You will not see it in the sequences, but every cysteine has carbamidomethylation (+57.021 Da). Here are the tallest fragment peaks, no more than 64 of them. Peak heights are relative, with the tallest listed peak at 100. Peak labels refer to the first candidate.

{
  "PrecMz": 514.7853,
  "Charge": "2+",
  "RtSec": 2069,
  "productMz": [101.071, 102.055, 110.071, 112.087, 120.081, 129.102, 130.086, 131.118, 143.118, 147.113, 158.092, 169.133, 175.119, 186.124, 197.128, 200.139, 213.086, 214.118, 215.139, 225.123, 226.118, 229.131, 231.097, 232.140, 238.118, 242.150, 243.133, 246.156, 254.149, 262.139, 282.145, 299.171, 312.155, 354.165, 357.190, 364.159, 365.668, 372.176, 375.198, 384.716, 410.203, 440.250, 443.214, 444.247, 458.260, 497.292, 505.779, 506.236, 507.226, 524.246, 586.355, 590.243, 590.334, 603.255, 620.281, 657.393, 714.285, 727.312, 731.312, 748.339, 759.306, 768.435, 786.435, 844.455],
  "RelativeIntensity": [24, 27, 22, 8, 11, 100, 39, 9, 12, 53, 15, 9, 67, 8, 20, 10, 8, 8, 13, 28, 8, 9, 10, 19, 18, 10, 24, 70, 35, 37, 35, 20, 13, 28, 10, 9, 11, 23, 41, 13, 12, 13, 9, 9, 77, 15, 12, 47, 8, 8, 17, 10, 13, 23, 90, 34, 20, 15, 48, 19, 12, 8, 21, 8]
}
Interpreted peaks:
129.102,y1-18
458.260,y4
147.113,y1
130.086,y1-17
262.139,y2
657.393,y6
225.123,b2-18
354.165,b3-18
102.055,immonium E
243.133,b2
372.176,b3
786.435,y7
586.355,y5
440.250,y4-18
312.155,int(PVD)
215.139,a2
384.716,y7-18^2
505.779,p-18^2
443.214,b4
444.247,y8^2
Interpretation: (+27.99)-LTEAKPVDK
How sure: 90%
Mods: formylation on the N-terminus
Molecular formula: C45H77N11O16
Calculated monoisotopic mass: 1027.5550 Da
Error: +1.0 ppm

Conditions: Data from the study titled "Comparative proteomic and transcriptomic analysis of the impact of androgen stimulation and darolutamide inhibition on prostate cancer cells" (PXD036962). The sample originates from Homo sapiens. Conditions of this sample: strain: VCaP; material: prostate cancer cell line. Digest: trypsin. Note that the data were acquired on Q Exactive Plus with HCD fragmentation.